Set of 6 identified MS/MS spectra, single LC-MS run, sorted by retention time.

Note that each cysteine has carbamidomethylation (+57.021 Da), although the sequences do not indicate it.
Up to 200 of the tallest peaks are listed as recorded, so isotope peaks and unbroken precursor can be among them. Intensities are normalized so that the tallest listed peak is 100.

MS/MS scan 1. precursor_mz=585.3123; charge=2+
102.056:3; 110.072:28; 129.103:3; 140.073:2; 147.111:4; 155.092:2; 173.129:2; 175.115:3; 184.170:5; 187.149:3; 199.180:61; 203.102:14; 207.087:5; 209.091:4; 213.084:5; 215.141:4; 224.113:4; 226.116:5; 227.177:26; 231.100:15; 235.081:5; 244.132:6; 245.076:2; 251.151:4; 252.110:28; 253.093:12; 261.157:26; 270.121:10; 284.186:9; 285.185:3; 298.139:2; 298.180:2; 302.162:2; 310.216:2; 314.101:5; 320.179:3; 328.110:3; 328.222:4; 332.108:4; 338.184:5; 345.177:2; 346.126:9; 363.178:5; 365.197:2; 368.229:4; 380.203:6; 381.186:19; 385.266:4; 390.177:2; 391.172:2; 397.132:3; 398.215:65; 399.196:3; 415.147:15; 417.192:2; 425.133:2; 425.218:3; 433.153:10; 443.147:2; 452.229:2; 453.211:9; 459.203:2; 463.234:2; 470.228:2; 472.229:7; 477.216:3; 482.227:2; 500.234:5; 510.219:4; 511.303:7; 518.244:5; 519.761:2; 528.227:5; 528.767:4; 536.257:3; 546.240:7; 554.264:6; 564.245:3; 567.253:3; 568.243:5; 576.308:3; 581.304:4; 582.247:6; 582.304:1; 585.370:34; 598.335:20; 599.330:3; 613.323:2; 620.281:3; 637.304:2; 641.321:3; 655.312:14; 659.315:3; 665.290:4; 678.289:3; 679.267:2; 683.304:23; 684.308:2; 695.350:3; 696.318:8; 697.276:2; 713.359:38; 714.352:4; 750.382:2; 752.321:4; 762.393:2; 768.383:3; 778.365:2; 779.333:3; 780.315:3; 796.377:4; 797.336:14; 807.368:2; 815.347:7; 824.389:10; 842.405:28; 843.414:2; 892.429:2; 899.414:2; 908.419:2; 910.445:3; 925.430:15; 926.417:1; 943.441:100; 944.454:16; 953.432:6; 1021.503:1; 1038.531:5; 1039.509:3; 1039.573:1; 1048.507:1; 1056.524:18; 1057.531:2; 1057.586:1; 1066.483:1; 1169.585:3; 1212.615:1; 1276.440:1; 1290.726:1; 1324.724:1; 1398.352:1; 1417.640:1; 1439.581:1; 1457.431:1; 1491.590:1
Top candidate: ILTEDSIHNK
Estimated probability: 99%
Mass error: +1.1 ppm
Precursor neutral mass: 1168.610 Da
Fragment assignments:
y1: 147.111
y2: 261.157
y3: 398.215
y4: 511.303
y5: 598.335
y6: 713.359
y7: 842.405
y8: 943.441
y8²⁺: 472.229
y9: 1056.524
y9²⁺: 528.767
b2: 227.177
b3: 328.222
b6: 659.315
y1-H2O: 129.103
y2-NH3: 244.132
y3-H2O: 380.203
y3-NH3: 381.186
y5-NH3: 581.304
y6-H2O: 695.350
y6-NH3: 696.318
y7-H2O: 824.389
y8-H2O: 925.430
y8-NH3: 926.417
y9-H2O: 1038.531
y9-NH3: 1039.509
y9-H2O²⁺: 519.761
b3-H2O: 310.216
b6-H2O: 641.321
a2: 199.180
parent-H2O²⁺: 576.308
int. TE-CO: 203.102
int. LT: 215.141
int. HN-CO: 224.113
int. TE: 231.100
int. ED: 245.076
int. IH: 251.151
int. HN: 252.110
int. EDS-H2O: 314.101
int. EDS: 332.108
int. SIH: 338.184
int. TED: 346.126
int. IHN: 365.197
int. SIHN: 452.229
int. DSIH: 453.211
imm(E): 102.056
imm(H): 110.072
y5-NH3 13C: 582.304
y7 13C: 843.414
y9 13C: 1057.531

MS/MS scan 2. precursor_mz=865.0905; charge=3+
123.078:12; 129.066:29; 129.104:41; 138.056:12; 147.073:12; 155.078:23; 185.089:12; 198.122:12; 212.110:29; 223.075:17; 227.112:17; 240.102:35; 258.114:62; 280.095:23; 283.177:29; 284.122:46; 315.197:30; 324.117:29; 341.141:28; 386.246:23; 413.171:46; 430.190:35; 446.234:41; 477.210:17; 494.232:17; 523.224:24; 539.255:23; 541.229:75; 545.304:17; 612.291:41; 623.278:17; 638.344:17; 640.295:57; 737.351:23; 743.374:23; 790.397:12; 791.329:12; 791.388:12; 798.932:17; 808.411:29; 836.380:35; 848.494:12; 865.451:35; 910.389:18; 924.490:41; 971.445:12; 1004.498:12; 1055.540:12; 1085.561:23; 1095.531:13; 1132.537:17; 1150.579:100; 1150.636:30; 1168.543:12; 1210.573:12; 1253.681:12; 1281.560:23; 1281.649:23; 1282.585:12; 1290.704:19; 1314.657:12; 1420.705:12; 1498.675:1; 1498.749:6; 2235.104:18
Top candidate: EQTPGEEQVPGKYPEASKDHAPAK
Estimated probability: 90%
Mass error: +1.6 ppm
Precursor neutral mass: 2592.250 Da
Fragment assignments:
y3: 315.197
y4: 386.246
y9: 924.490
y11: 1150.579
y14: 1498.749
y21: 2235.104
b2: 258.114
y1-H2O: 129.104
b2-H2O: 240.102
b3-H2O: 341.141
int. PGK: 283.177
int. PGE: 284.122
int. PGEEQ: 541.229
int. PGEEQV: 640.295

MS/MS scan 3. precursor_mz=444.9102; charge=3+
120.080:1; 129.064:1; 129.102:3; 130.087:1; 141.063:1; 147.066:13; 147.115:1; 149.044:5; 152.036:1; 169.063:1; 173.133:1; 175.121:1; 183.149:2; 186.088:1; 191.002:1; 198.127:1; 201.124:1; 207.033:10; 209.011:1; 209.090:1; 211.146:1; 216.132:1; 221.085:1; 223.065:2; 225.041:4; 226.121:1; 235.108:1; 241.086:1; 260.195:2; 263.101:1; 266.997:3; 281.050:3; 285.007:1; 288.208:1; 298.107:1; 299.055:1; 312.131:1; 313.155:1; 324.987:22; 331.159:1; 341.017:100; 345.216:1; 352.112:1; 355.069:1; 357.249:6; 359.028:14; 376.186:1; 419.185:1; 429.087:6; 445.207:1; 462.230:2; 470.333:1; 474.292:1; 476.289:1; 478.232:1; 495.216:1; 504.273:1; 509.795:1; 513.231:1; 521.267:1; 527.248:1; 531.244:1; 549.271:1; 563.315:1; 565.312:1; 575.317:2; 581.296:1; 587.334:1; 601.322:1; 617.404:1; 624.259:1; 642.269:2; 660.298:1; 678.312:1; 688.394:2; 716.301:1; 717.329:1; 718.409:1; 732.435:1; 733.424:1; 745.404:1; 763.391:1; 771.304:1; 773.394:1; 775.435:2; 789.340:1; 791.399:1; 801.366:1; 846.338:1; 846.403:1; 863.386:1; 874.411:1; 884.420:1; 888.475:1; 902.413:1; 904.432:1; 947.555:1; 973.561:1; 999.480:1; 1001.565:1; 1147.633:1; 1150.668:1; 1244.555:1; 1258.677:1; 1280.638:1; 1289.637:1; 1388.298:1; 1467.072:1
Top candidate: GQEASKDFIPLK
Estimated probability: 90%
Mass error: +0.2 ppm
Precursor neutral mass: 1331.709 Da
Fragment assignments:
y1: 147.115
y2: 260.195
y3: 357.249
y4: 470.333
y5: 617.404
y6: 732.435
y8: 947.555
y8²⁺: 474.292
y9²⁺: 509.795
y10: 1147.633
b2: 186.088
b8: 863.386
y1-H2O: 129.102
y1-NH3: 130.087
y9-NH3: 1001.565
y10-H2O²⁺: 565.312
y11-NH3: 1258.677
b2-NH3: 169.063
b3-NH3: 298.107
imm(F): 120.080

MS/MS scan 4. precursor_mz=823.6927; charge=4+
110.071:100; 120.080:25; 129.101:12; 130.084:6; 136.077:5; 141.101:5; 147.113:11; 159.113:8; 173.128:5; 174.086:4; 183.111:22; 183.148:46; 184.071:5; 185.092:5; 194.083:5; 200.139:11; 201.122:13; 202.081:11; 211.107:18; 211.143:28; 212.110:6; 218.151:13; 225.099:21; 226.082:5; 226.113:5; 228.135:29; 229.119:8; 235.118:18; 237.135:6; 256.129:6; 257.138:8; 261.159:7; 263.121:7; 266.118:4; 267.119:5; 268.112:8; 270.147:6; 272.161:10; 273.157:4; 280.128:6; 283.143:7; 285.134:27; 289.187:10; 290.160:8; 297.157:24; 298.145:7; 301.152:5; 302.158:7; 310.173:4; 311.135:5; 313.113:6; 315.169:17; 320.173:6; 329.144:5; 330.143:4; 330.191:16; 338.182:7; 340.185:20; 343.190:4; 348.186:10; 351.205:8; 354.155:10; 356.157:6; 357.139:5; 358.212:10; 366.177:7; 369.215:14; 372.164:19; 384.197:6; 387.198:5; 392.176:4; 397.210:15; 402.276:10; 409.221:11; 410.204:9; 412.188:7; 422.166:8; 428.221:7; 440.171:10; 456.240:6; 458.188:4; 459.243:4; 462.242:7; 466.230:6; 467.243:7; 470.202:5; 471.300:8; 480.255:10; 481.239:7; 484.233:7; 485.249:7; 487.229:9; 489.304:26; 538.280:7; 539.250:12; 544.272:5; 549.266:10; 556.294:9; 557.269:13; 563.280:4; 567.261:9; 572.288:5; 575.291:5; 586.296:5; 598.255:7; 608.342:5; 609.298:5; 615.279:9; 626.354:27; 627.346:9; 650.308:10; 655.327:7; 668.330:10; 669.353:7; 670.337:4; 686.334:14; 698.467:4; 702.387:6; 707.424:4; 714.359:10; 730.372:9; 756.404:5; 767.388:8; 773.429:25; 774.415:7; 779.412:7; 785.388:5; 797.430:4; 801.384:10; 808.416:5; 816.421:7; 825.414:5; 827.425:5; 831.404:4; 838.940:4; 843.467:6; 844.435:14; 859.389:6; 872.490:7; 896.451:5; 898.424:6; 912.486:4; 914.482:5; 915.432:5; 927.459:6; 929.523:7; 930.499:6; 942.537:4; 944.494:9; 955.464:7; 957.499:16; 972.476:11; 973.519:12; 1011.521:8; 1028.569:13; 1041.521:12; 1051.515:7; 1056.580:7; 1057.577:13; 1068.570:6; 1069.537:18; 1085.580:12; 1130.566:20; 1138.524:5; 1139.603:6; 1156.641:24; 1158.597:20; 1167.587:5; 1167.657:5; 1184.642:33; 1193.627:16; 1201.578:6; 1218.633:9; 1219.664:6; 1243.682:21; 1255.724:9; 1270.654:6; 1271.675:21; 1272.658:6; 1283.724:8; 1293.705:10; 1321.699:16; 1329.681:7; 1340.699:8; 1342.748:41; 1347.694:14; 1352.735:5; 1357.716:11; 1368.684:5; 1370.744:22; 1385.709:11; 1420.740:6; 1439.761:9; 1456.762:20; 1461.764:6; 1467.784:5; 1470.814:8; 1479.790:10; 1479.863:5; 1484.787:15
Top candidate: LNSVQNSERPLFLVHPIEGSTTVFHSLAAK
Estimated probability: 90%
Mass error: +0.2 ppm
Precursor neutral mass: 3290.742 Da
Fragment assignments:
y1: 147.113
y2: 218.151
y3: 289.187
y4: 402.276
y5: 489.304
y6: 626.354
y7: 773.429
y8: 872.490
y12: 1218.633
y13: 1347.694
y15²⁺: 779.412
y26²⁺: 1439.761
b2: 228.135
b3: 315.169
b10²⁺: 563.280
b12: 1385.709
y1-H2O: 129.101
y2-NH3: 201.122
y3-NH3: 272.161
y5-H2O: 471.300
y6-H2O: 608.342
y7-NH3: 756.404
y10-H2O: 1056.580
y10-NH3: 1057.577
y13-H2O: 1329.681
y16-H2O²⁺: 838.940
b2-NH3: 211.107
b3-H2O: 297.157
b3-NH3: 298.145
b4-NH3: 397.210
b12-NH3: 1368.684
b18-H2O²⁺: 1028.569
a2: 200.139
int. NSV-H2O: 283.143
int. NSV: 301.152
int. HSL-H2O: 320.173
int. QNS: 330.143
int. HSL: 338.182
int. PIE: 340.185
int. PLF: 358.212
int. HSLA: 409.221
int. TVFH: 485.249
int. NSER: 487.229
int. PLFLVH: 707.424
imm(H): 110.071
imm(F): 120.080
b2-NH3 13C: 212.110

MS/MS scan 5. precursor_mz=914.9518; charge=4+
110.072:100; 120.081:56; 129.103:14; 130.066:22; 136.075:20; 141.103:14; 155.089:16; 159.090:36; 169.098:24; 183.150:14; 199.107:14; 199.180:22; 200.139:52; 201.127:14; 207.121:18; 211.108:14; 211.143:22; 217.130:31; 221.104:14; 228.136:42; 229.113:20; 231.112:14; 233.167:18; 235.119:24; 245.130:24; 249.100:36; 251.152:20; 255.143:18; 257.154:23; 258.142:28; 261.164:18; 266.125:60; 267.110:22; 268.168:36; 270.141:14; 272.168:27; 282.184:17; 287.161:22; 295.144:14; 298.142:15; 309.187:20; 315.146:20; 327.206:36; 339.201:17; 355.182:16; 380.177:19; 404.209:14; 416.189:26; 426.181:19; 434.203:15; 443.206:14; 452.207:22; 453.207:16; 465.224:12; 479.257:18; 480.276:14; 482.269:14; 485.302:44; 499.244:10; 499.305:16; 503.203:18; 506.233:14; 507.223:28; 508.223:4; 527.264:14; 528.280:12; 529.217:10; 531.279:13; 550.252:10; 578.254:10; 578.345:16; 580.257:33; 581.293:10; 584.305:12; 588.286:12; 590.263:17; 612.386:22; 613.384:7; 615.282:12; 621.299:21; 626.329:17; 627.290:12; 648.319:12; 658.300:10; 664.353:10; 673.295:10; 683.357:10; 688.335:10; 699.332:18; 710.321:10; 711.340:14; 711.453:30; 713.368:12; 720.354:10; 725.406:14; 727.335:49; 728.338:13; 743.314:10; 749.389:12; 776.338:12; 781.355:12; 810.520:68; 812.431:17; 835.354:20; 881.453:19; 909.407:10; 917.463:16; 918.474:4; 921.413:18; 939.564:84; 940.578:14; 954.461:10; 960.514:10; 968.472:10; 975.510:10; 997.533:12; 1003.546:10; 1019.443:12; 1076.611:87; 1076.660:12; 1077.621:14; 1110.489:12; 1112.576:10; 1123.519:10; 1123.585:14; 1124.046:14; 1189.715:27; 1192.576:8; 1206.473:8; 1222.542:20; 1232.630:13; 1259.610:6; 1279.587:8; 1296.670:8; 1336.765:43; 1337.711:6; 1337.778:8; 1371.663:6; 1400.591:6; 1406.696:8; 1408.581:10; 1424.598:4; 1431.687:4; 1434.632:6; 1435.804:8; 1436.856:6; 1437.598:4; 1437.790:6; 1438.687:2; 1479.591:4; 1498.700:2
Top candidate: HQWQFPPHSTEADCNLWSVFLHEVVLNIPR
Estimated probability: 90%
Mass error: -0.1 ppm
Precursor neutral mass: 3655.778 Da
Fragment assignments:
y2: 272.168
y4: 499.305
y5: 612.386
y6: 711.453
y7: 810.520
y8: 939.564
y9: 1076.611
y10: 1189.715
y11: 1336.765
b2: 266.125
b3: 452.207
b4: 580.257
b5: 727.335
b10³⁺: 416.189
b13²⁺: 781.355
y2-NH3: 255.143
y4-NH3: 482.269
b2-NH3: 249.100
b10-NH3²⁺: 615.282
int. VLN: 327.206
int. QWQ: 443.206
int. FLHE: 527.264
imm(H): 110.072
imm(F): 120.081
imm(W): 159.090
y5 13C: 613.384
b5 13C: 728.338
y9 13C: 1077.621
y11 13C: 1337.778

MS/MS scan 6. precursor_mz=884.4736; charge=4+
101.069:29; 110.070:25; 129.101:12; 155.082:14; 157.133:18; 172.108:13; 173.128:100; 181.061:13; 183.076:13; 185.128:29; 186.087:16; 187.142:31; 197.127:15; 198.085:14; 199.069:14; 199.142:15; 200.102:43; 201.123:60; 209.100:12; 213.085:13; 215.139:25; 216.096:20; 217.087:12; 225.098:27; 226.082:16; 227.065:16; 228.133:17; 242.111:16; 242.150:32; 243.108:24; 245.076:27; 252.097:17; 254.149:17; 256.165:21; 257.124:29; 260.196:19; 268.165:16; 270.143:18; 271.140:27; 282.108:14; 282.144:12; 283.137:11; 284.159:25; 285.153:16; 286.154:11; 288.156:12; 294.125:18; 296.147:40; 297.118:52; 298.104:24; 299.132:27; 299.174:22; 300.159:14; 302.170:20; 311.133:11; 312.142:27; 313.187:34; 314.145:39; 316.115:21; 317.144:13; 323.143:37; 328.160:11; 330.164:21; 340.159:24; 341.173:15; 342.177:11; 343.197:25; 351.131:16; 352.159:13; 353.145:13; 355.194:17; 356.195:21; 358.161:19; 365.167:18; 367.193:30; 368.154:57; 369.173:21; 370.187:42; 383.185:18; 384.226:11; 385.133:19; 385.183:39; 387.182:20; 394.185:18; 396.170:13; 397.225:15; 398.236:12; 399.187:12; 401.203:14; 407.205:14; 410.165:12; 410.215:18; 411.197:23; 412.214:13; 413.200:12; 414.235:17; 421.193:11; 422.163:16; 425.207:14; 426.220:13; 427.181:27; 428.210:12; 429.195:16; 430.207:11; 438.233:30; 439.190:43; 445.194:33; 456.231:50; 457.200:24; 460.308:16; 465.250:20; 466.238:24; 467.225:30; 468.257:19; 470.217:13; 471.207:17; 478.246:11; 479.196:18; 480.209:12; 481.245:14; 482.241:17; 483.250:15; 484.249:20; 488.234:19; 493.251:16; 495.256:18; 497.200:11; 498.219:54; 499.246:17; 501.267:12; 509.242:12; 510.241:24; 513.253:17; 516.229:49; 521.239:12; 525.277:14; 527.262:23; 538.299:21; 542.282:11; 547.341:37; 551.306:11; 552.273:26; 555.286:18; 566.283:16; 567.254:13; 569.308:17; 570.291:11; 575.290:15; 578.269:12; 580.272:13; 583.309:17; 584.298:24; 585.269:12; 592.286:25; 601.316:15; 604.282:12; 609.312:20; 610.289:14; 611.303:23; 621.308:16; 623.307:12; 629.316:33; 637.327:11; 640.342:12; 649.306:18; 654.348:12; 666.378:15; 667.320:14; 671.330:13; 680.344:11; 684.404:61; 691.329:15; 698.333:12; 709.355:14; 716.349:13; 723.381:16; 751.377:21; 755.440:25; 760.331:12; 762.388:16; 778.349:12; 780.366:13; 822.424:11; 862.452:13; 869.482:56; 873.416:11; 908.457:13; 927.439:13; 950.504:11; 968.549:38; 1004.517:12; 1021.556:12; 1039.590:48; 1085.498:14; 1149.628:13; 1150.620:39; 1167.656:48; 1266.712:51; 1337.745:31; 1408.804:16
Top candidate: SLEDALSQTASITLQAIAAQNAAVQAVNAHSSILK
Estimated probability: 90%
Mass error: -1.0 ppm
Precursor neutral mass: 3533.865 Da
Fragment assignments:
y2: 260.196
y3²⁺: 187.142
y4: 460.308
y5: 547.341
y6: 684.404
y7: 755.440
y8: 869.482
y9: 968.549
y10: 1039.590
y11: 1167.656
y12: 1266.712
y13: 1337.745
y14: 1408.804
b2: 201.123
b3: 330.164
b4: 445.194
b5: 516.229
b6: 629.316
b7: 716.349
y1-H2O: 129.101
y11-H2O: 1149.628
y11-NH3: 1150.620
b4-H2O: 427.181
b5-H2O: 498.219
b6-H2O: 611.303
b7-H2O: 698.333
b9-H2O: 927.439
b11-H2O: 1085.498
a2: 173.128
a3: 302.170
a5: 488.234
a6: 601.316
int. AAV: 242.150
int. AIA: 256.165
int. NAA: 257.124
int. SSI-H2O: 270.143
int. AAQ: 271.140
int. AVN: 285.153
int. SSI: 288.156
int. EDA-H2O: 298.104
int. SQT-H2O: 299.132
int. LQA: 313.187
int. AQN: 314.145
int. EDA: 316.115
int. SQT: 317.144
int. NAH: 323.143
int. TLQ: 343.197
int. NAAV: 356.195
int. LED: 358.161
int. QAIA: 384.226
int. AAQN: 385.183
int. VQAV: 398.236
int. TLQA: 414.235
int. LEDA: 429.195
imm(Q): 101.069
imm(H): 110.070

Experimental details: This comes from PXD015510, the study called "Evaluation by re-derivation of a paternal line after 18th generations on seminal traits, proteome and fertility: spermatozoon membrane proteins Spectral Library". The sample was sourced from Oryctolagus cuniculus cuniculus. Pooled sperm membrane protein extracts resolved by 1D SDS-PAGE, 5 gel slices in-gel trypsin digested; nanoLC C18 30-min gradient on TripleTOF 5600, data-dependent acquisition for SWATH spectral library. Recorded for this sample: strain: paternal line R; material: spermatozoa. Protease for the digest: trypsin. MS used: TripleTOF 5600.